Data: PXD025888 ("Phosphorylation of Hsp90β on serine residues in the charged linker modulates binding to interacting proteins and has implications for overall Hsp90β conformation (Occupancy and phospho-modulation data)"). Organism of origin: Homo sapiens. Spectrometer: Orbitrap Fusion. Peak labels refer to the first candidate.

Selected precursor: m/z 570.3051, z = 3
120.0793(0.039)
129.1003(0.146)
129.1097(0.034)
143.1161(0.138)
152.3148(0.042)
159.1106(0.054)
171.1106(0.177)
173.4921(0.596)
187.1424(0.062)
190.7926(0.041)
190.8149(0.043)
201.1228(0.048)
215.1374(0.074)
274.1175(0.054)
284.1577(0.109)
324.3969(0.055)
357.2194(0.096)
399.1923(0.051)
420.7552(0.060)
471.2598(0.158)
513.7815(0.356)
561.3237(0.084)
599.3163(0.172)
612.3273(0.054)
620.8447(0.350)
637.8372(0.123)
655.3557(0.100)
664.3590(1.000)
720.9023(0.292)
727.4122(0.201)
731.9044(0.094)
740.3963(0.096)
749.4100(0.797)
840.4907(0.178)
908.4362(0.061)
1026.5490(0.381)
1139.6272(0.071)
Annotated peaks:
m/z 143.1161: a2
m/z 171.1106: b2
m/z 187.1424: internal TL-28
m/z 201.1228: internal LS
m/z 215.1374: internal TL
m/z 357.2194: y3-98
m/z 420.7552: y7-98(2+)
m/z 471.2598: y4-98
m/z 513.7815: y9-98(2+)
m/z 599.3163: y5-98
m/z 620.8447: y11-98(2+)
m/z 664.3590: y12-98(2+)
m/z 720.9023: y13-98(2+)
m/z 727.4122: y6-98
m/z 749.4100: y14-98(2+)
m/z 840.4907: y7-98
m/z 1026.5490: y9-98
m/z 1139.6272: y10-98
Likeliest peptide: LGLSTLGELKQNLS[Phospho]R
Certainty: very high
Modified residues: phosphorylation on S14; Monoisotopic mass: 1707.8921 Da; Error: +0.8 ppm; From protein: Tumor protein D54 (TPD52L2, O43399)